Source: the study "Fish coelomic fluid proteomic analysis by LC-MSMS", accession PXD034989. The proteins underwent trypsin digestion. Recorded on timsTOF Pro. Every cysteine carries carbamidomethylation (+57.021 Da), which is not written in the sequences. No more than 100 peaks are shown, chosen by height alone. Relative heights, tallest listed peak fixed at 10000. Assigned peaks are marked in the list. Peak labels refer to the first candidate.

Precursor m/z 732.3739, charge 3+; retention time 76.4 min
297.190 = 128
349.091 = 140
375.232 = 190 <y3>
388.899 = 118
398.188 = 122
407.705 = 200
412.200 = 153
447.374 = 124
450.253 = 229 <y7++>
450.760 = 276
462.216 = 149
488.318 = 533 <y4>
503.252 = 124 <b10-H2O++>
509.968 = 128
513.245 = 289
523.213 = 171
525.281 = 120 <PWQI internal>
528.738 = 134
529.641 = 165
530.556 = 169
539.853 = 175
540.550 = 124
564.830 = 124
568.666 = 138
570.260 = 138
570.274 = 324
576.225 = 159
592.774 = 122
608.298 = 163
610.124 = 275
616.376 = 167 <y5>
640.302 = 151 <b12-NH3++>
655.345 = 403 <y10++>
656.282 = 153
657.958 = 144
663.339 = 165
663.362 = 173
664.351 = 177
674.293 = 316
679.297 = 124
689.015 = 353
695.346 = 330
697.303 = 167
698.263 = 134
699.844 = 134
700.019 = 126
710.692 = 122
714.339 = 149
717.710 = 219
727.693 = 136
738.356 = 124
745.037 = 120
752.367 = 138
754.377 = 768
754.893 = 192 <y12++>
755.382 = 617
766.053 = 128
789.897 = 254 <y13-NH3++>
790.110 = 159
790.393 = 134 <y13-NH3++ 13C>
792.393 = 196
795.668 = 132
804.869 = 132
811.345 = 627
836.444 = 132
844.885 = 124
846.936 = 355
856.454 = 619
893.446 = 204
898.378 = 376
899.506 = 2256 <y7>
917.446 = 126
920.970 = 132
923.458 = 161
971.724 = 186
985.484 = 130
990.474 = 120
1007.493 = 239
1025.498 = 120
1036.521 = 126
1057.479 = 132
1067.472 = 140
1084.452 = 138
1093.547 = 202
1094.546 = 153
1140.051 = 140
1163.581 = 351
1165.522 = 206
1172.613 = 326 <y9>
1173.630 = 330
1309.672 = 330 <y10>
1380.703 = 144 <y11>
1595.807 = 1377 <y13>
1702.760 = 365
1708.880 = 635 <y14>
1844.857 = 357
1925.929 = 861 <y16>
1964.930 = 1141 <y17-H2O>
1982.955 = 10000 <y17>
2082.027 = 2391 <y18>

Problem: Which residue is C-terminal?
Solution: Arginine (R).

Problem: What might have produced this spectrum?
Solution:
1. IVGGCISQAHSWPWQISLR: very high

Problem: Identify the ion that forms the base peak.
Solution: m/z 1982.955 is due to y17, that is, the last 17 residues (GGCISQAHSWPWQISLR), charge 1+.

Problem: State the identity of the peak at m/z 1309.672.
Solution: The signal at m/z 1309.672 is annotated y10: the last 10 residues (HSWPWQISLR), charge 1+.

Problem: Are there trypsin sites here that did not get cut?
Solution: None present.

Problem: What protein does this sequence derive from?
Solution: Plasminogen (LOC113114833, A0A6P6QW07, Carassius auratus), residues 580 to 598 (other genes whose proteins hold it: 1).